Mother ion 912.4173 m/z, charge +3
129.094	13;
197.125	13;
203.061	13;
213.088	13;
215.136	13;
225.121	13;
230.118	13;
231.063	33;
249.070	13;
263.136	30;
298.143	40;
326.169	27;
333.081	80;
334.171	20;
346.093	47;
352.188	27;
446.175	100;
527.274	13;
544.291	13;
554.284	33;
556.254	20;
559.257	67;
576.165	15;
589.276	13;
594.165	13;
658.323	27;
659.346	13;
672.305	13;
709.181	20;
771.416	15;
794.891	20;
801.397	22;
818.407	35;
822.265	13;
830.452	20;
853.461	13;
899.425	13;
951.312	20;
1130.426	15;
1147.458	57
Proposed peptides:
  [+57.0215]-C[+57.0215]DLLVLKPEAYQTPVELDDDDDD [40%]
  other [60%]
Peak assignments: 249.070 (y2+), 709.181 (y6+), 822.265 (y7+), 951.312 (y8+), 333.081 (b2+), 446.175 (b3+), 559.257 (b4+), 658.323 (b5+), 771.416 (b6+), 794.891 (b13++), 231.063 (y2-H2O+), 346.093 (y3-H2O+), 298.143 (internal-PEA), 326.169 (internal-PVE), 554.284 (internal-PVELD)

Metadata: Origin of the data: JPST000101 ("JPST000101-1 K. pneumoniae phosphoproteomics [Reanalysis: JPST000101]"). Sampled organism(s): Klebsiella pneumoniae. The sample: extract: phosphopeptide enrichment. Proteins were proteolysed with trypsin. Spectra from TripleTOF 5600.